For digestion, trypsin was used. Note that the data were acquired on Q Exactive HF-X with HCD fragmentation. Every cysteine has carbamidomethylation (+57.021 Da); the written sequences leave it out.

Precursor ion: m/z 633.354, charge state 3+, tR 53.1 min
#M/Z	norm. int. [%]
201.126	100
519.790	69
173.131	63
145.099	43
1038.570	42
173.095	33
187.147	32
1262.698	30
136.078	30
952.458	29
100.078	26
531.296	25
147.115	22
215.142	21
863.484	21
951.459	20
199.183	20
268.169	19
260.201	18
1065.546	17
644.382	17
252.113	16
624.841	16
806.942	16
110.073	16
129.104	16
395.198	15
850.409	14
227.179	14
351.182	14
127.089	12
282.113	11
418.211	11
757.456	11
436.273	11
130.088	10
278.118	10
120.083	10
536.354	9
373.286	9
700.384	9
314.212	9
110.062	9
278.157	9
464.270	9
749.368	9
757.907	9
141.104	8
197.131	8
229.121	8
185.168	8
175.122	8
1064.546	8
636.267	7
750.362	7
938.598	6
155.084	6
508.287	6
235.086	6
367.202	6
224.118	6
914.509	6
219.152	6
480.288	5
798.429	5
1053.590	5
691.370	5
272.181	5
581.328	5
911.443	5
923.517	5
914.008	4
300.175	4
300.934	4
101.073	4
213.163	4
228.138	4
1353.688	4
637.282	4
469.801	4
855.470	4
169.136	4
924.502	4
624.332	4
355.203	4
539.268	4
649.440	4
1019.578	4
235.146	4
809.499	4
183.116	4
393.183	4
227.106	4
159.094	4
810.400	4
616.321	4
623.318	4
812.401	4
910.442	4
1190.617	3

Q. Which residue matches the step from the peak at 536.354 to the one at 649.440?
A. A residue mass of 113.084, that of leucine or isoleucine (L/I), matches the observed gap of 113.086.

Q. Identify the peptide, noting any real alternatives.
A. ATLVNHPELNCLYLLK (0.99)

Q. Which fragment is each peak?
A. y1+ at 147.12; y2+ at 260.20; y3+ at 373.29; y3++ at 187.15; y4+ at 536.35; y5+ at 649.44; y7+ at 923.52; y10+ at 1262.70; y11++ at 700.38; y13++ at 806.94; y14++ at 863.48; y15++ at 914.01; b2+ at 173.10; y1-H2O+ at 129.10; y1-NH3+ at 130.09; y8-NH3+ at 1019.58; y13-NH3++ at 798.43; b2-H2O+ at 155.08; b3-H2O+ at 268.17; a2+ at 145.10; internal VNH at 351.18; internal LVNH at 464.27; imm(H) at 110.07; imm(Y) at 136.08; y15++ isotope at 914.51
Looks chimeric with: SLLTTLNEDMK [z=2] - b2+ at 201.13; y2+ at 278.16; b3+ at 314.21; y3+ at 393.18; y7+ at 850.41; y8+ at 951.46; y9+ at 1064.55